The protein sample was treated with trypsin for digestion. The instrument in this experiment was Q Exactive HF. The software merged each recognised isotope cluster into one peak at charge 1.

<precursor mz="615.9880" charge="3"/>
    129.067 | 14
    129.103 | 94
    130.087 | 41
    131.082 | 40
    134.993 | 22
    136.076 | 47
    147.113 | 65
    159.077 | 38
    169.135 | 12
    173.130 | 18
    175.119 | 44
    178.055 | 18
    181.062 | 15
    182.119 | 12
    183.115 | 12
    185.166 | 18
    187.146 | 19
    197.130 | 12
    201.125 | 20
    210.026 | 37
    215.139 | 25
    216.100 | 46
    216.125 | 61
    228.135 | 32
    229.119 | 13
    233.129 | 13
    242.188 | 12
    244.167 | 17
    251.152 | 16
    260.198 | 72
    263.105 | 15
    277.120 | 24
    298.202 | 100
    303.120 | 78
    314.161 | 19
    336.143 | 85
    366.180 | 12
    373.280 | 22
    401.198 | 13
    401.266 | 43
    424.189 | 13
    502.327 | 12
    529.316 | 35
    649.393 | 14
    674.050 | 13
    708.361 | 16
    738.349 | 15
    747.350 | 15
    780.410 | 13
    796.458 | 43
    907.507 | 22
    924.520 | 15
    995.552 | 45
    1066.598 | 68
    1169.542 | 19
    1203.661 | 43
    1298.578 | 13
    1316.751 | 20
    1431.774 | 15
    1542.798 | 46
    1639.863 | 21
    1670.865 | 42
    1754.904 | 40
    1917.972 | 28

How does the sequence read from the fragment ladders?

A neutral mass of 1844.942 Da follows from the precursor at m/z 615.9880 with charge 3+.

y ions, from the C-terminus, starting at water plus a proton (19.018):
y1 147.113: +128.095 = K
y2 260.198: +113.085 = L/I
y3 373.280: +113.082 = L/I
y4 502.327: +129.047 = E
y5 649.393: +147.066 = F
y6 796.458: +147.065 = F
y7 924.520: +128.062 = Q
y8 995.552: +71.032 = A
y9 1066.598: +71.046 = A
y10 1203.661: +137.063 = H
y11 1316.751: +113.090 = L/I
y12 1431.774: +115.023 = D
Intact peptide (MH+) less the final y ion: 414.18 = unidentified residues

From these steps alone: {414.18}DLHAAQFFELLK. L = Leu or Ile.

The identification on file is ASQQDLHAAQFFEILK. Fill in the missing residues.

Gap 414.18 -> ASQQ (414.186)
Calculated mass 1844.942 Da; observed 1844.942 Da.

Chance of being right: 0.99
Fragment ions: {"y1": 147.113, "y2": 260.198, "y3": 373.280, "y3^2+": 187.146, "y4": 502.327, "y5": 649.393, "y6": 796.458, "y7": 924.520, "y8": 995.552, "y9": 1066.598, "y10": 1203.661, "y11": 1316.751, "y12": 1431.774, "y13^2+": 780.410, "b2": 159.077, "y1-18": 129.103, "y1-17": 130.087, "y2-18": 242.188, "y7-17": 907.507, "y13-17": 1542.798, "y14-17": 1670.865, "a2": 131.082, "internal DLH": 366.180, "internal FFE": 424.189}